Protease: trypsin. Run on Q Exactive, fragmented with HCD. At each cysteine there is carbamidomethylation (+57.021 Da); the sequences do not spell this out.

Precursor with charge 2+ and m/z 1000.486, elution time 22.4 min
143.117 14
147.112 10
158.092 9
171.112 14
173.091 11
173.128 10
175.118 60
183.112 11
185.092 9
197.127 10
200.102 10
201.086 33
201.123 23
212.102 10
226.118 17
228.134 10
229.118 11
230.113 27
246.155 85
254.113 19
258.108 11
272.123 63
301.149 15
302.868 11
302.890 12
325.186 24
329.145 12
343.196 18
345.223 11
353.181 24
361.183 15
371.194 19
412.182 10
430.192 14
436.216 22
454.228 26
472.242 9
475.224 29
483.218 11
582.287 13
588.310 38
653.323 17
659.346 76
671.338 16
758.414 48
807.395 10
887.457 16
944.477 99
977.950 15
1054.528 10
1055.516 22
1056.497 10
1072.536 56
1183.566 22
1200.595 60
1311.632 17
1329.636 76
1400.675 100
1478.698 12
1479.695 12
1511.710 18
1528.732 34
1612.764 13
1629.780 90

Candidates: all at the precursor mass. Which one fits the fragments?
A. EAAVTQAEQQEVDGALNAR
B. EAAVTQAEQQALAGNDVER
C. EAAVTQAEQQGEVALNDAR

Candidate C: EAAVTQAEQQGEVALNDAR.

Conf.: very strong
Peak assignments:
  143.117 internal AV-CO
  158.092 y1-NH3
  171.112 internal AV
  173.091 a2
  173.128 internal VT-CO
  175.118 y1
  183.112 internal VT-H2O
  200.102 internal QA
  201.086 b2
  201.123 internal VT
  212.102 internal TQ-H2O
  228.134 internal LN
  229.118 internal EV
  230.113 internal TQ
  246.155 y2
  254.113 b3-H2O
  258.108 internal EQ
  272.123 b3
  301.149 internal TQA
  329.145 internal QAE
  343.196 a4
  353.181 b4-H2O
  361.183 y3
  371.194 b4
  430.192 internal TQAE
  454.228 b5-H2O
  472.242 b5
  475.224 y4
  582.287 b6-H2O
  588.310 y5
  653.323 b7-H2O
  659.346 y6
  671.338 b7
  758.414 y7
  887.457 y8
  944.477 y9
  1054.528 y10-H2O
  1055.516 y10-NH3
  1056.497 b10
  1072.536 y10
  1183.566 y11-NH3
  1200.595 y11
  1311.632 y12-H2O
  1329.636 y12
  1400.675 y13
  1511.710 y14-NH3
  1528.732 y14
  1612.764 y15-NH3
  1629.780 y15